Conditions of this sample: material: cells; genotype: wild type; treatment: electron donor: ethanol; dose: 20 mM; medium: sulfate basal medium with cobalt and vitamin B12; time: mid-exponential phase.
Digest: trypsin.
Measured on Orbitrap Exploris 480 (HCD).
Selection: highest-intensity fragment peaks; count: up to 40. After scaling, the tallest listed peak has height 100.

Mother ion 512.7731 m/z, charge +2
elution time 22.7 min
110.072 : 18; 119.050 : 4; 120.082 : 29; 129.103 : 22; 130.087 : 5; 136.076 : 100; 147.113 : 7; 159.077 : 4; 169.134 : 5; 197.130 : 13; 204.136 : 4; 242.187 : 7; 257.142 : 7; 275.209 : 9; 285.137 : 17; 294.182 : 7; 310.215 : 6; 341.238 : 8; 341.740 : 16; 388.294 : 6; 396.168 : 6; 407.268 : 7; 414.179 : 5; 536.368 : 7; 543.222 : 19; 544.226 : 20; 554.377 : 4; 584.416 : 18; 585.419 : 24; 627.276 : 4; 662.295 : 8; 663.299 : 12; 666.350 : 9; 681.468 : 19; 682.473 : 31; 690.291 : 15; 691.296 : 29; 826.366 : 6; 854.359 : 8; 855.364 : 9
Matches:
1) TGTVSFDIGK	high
Modifications: none | Monoisotopic mass: 1023.5237 Da | Mass error: +7.8 ppm | Bonds covered: 4 of 9 | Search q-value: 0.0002 | Protein: Large ribosomal subunit protein uL1 (rplA, A0A4P6HIM8)
Fragment matches: [(120.08, "imm F"), (129.10, "y(1)-18"), (130.09, "y(1)-17"), (147.11, "y(1)"), (159.08, "b(2)"), (204.14, "y(2)"), (666.35, "y(6)")]
Likely interfering peptide: HFEEFYPPVIKK (3+), giving y(2) 275.21, b(2) 285.14, y(3) 388.29, b(3) 414.18, b(4) 543.22, y(5) 584.42, y(6) 681.47, b(5) 690.29